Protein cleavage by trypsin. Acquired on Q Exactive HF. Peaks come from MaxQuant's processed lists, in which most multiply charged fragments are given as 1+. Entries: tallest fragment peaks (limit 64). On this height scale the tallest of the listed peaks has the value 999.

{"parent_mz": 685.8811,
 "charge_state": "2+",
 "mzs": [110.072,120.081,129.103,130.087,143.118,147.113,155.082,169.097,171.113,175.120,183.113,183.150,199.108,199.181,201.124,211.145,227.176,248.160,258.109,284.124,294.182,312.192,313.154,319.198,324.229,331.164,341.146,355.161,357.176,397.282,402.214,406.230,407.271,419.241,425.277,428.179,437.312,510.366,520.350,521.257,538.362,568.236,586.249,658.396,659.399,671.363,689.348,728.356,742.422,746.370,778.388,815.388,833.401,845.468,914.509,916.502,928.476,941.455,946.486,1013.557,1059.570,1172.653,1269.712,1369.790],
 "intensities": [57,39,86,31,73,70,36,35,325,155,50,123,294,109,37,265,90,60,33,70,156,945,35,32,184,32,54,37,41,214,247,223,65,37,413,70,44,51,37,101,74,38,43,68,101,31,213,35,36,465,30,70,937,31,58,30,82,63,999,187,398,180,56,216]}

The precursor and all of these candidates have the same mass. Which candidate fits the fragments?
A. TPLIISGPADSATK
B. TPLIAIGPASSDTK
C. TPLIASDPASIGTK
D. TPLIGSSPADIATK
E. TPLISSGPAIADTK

Choose A, TPLIISGPADSATK. Matched b and y ion counts: 16 for A, 9 for B, 9 for C, 10 for D and 9 for E.

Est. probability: 99%
Ions assigned: 946.486 y10, 312.192 b3, 833.401 y9, 746.370 y8, 425.277 b4, 1059.570 y11, 171.113 a2, 199.108 b2, 211.145 PL internal, 406.230 y4, 397.282 a4, 689.348 y7, 324.229 PLI internal, 1172.653 y12, 294.182 b3-H2O, 183.150 PL-CO internal, 199.181 LI-CO internal, 521.257 y5, 227.176 LI internal, 129.103 y1-H2O, 928.476 y10-H2O, 538.362 b5, 147.113 y1, 815.388 y9-H2O, 284.124 PAD internal, 407.271 b4-H2O, 248.160 y2, 1269.712 y13, 341.146 GPAD internal, 510.366 a5, 183.113 IS-H2O internal, 437.312 PLII internal, 201.124 IS internal, 520.350 b5-H2O, 155.082 GP internal, 728.356 y8-H2O, 169.097 PA internal, 319.198 y3, 130.087 y1-NH3